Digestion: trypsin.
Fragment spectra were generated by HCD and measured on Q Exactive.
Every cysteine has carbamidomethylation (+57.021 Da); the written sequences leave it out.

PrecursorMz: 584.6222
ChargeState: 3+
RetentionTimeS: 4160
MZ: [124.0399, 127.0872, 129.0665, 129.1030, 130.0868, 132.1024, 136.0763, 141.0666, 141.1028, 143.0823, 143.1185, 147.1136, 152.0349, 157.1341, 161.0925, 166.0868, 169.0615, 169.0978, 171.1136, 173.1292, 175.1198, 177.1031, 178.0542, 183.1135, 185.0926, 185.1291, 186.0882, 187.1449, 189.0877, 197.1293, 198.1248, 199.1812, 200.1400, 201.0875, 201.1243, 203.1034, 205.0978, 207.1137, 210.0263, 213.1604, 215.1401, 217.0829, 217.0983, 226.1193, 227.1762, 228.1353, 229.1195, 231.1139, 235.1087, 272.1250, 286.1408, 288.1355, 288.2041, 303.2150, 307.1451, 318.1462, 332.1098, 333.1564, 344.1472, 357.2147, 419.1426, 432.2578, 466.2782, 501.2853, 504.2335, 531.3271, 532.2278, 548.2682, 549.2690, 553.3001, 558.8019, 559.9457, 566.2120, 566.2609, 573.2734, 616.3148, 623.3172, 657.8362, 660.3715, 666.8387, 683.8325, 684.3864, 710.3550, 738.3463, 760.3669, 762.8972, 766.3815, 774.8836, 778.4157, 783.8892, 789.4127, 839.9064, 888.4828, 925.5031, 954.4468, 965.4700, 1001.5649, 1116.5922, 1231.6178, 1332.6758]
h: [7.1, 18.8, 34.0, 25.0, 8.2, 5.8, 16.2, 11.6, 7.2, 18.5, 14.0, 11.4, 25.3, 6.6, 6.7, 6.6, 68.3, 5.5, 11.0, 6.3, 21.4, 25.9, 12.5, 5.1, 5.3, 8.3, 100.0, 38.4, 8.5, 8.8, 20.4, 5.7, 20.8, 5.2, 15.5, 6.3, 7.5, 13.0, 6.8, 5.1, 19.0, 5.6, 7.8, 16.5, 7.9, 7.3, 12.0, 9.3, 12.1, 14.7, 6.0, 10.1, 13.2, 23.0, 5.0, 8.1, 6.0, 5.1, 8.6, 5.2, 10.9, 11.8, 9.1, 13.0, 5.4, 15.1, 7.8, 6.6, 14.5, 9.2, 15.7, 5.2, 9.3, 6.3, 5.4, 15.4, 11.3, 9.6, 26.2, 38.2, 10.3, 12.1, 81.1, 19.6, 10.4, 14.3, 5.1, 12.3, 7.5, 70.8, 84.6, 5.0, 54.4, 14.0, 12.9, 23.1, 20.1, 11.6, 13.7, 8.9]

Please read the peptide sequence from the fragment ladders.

The 3+ precursor ion, m/z 584.6222, has neutral mass 1750.845 Da.

y series read C-terminus first; origin at water plus a proton (19.018):
y1 175.1198: +156.1020 = R
y2 303.2150: +128.0952 = K
y3 432.2578: +129.0428 = E
y4 531.3271: +99.0693 = V
y5 660.3715: +129.0444 = E
y6 789.4127: +129.0412 = E
y7 888.4828: +99.0701 = V
y8 1001.5649: +113.0821 = L/I
y9 1116.5922: +115.0273 = D
y10 1231.6178: +115.0256 = D
y11 1332.6758: +101.0580 = T
Gap between the last y ion and the whole peptide (MH+): 419.18 = a stretch of undetermined residues

The b-ion series, read from the N-terminus, with a start of 1.007 (one proton):
b2 186.0882: +185.0809 = a gap that may be A + N, or G + Q (this step gives no order)
b3 333.1564: +147.0682 = F

From b 333.1564, y 1332.6758 and the neutral mass: 87.03 = S

Result: <185.0809>FSTDDLVEEVEKR, incomplete where a mass is shown. Any L could be I.

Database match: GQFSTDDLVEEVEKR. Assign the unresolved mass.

185.0809 Da is GQ, whose residues add up to 185.080.
Total: 1750.837 Da calculated, 1750.845 Da from the precursor.

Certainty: high, 99%
Peak labels: int ST-CO at 161.09; b2-NH3 at 169.06; y1 at 175.12; b2 at 186.09; int ST at 189.09; int DL-CO at 201.12; int FS-CO at 207.11; int LV at 213.16; int TD at 217.08; int FS-H2O at 217.10; int DL at 229.12; int FS at 235.11; y2 at 303.22; int TDD at 332.11; b3 at 333.16; int DDL at 344.15; int VEK at 357.21; int STDD at 419.14; y3 at 432.26; y8^2 at 501.29; y4 at 531.33; y9^2 at 558.80; y10^2 at 616.31; y11-H2O^2 at 657.84; y5 at 660.37; y11^2 at 666.84; y12^2 at 710.36; y13-H2O^2 at 774.88; y13^2 at 783.89; y6 at 789.41; y7 at 888.48; y8 at 1001.56; y9 at 1116.59; y10 at 1231.62; y11 at 1332.68